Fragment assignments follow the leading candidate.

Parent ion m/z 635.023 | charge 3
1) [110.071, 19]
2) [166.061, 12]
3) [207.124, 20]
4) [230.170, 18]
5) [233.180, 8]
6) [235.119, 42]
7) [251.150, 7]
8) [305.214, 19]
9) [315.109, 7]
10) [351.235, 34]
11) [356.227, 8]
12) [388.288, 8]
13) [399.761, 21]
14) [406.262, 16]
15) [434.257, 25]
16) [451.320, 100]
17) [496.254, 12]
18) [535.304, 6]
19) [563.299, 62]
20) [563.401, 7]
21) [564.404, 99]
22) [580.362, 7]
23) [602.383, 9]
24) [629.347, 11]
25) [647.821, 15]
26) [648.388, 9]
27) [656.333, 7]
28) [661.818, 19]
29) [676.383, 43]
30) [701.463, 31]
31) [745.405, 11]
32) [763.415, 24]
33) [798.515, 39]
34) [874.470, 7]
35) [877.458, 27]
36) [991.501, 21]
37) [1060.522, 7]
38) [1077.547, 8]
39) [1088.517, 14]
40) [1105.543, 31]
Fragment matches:
y1 +K(+304.21): 451.320
y2 +L: 564.404
y3 +H: 701.463
y3^2+: 351.235
y4 +P: 798.515
y4^2+: 399.761
b1 +(+304.21)-E: 434.257
b2 +E: 563.299
b3 +I: 676.383
b4 +S: 763.415
b5 +N: 877.458
b6 +N: 991.501
b7 +N: 1105.543
b4-18: 745.405
b7-17: 1088.517
b9-17^2+: 661.818
a1: 406.262
a2: 535.304
a3: 648.388
a7: 1077.547
p-17^3+: 629.347
internal PH-28: 207.124
internal PH: 235.119
internal HL: 251.150
H immonium: 110.071
cleaved tag: 305.214
Match: (+304.21)-EEISNNNPHLK(+304.21), 0.99
Explained intensity: 85%
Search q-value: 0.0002
From protein: GrpE protein homolog 1, mitochondrial (Grpel1, Q99LP6)
Location: 128-138
Measured neutral mass: 1902.047 Da

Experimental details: Species: Mus musculus. Digested with trypsin. Instrument and fragmentation method: Orbitrap Eclipse, HCD.